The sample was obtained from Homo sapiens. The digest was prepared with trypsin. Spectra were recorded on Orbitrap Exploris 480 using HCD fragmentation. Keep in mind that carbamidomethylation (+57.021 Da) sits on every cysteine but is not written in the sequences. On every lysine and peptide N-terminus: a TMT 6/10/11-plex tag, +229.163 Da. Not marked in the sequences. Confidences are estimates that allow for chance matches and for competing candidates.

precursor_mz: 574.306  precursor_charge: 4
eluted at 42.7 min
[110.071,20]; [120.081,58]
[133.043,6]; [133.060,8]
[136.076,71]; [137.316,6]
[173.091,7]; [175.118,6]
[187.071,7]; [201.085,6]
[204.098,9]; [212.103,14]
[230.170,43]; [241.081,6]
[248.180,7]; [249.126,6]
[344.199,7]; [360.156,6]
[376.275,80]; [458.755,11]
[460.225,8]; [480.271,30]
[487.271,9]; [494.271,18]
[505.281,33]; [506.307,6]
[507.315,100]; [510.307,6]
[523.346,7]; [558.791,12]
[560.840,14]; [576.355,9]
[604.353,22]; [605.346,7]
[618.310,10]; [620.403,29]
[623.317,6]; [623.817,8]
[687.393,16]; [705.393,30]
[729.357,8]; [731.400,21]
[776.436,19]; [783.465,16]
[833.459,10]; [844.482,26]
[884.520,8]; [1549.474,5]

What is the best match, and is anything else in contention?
{"TSSVTAGTAEEFTYIMK": "99%"}

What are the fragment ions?
F immonium = 120.081; Y immonium = 136.076; int TA = 173.091; tag ion = 230.170; int FT = 249.126; y1 = 376.275; b3-H2O = 487.271; b3 = 505.281; y2 = 507.315; a4 = 576.355; b4 = 604.353; y3 = 620.403; b5-H2O = 687.393; b5 = 705.393; b6 = 776.436; y4 = 783.465; b7 = 833.459; y5 = 884.520